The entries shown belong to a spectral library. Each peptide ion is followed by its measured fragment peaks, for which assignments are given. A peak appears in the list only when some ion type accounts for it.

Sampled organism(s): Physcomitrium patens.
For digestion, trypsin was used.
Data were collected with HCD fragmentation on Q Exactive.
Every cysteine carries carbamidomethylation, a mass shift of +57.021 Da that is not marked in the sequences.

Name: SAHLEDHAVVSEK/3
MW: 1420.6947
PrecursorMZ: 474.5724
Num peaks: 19
102.0552 22 immonium E
110.0716 100 immonium H
129.1024 70 y1-H2O
130.0684 19 y2-NH3²⁺
130.0861 41 y1-NH3
131.0812 31 a2
147.1129 65 y1
296.1358 15 b3
363.1850 16 y3
395.6752 54 b7²⁺
421.8808 34 y11³⁺
431.1944 24 b8²⁺
451.2285 13 AHLE internal
462.2582 20 y4
480.7296 18 b9²⁺
561.3222 22 y5
563.7885 17 y10²⁺
632.3591 20 y6
790.3511 13 b7
P(correct): 0.99

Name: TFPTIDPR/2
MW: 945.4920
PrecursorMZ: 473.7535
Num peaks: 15
120.0808 11 immonium F
171.1129 6 PT-CO internal
175.1188 13 y1
181.0967 2 PT-H2O internal
199.1075 9 PT internal
221.1283 51 a2
249.1230 5 b2
255.1439 4 y2-NH3
272.1714 100 y2
330.1653 2 TID internal
349.6946 6 y6²⁺
427.2184 22 PTID internal
500.2834 2 y4
601.3322 5 y5
698.3839 19 y6
P(correct): 0.99